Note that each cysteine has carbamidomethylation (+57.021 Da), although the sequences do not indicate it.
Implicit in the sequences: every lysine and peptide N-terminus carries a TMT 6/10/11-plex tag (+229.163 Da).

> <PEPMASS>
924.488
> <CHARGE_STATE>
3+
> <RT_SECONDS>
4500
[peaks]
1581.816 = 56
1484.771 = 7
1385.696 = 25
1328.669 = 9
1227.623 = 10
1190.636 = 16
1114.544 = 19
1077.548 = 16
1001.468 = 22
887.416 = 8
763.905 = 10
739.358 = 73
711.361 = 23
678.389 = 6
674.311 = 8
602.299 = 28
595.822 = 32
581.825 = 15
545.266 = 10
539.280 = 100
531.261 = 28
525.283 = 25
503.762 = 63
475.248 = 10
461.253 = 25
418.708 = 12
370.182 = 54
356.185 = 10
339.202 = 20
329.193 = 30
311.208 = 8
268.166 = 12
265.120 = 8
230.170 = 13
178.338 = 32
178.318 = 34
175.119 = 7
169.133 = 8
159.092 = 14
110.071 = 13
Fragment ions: [(175.119, "y1 +R"), (329.193, "y3 +PG"), (545.266, "y5 +SE"), (674.311, "y6 +E"), (887.416, "y8 +NV"), (1001.468, "y9 +N"), (1114.544, "y10 +I"), (1227.623, "y11 +L"), (1328.669, "y12 +T"), (1385.696, "y13 +G"), (1484.771, "y14 +V"), (1581.816, "y15 +P"), (531.261, "b3 +EGD"), (602.299, "b4 +A"), (739.358, "b5 +H"), (370.182, "b5++"), (418.708, "b6++ +P"), (475.248, "b7++ +L"), (503.762, "b8++ +G"), (1077.548, "b9 +A"), (539.280, "b9++"), (1190.636, "b10 +L"), (595.822, "b10++"), (763.905, "b14-H2O++"), (711.361, "a5"), (268.166, "int. PLG"), (339.202, "int. PLGA"), (110.071, "imm H"), (230.170, "whole tag")]
Proposed peptides:
- EGDAHPLGALPVGTLINNVESEPGR, probability 99%
Intensity explained: 80%
Bond coverage: 19 of 24
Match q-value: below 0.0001
Stretches of unproven order: E1-D3, N18-V19, S21-E22, P23-G24

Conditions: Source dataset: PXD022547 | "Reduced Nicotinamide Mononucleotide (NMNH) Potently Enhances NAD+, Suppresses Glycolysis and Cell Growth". Species of origin: Homo sapiens. The sample: material: cultured cells. Protease for the digest: trypsin. Instrument: Orbitrap Fusion Lumos, HCD.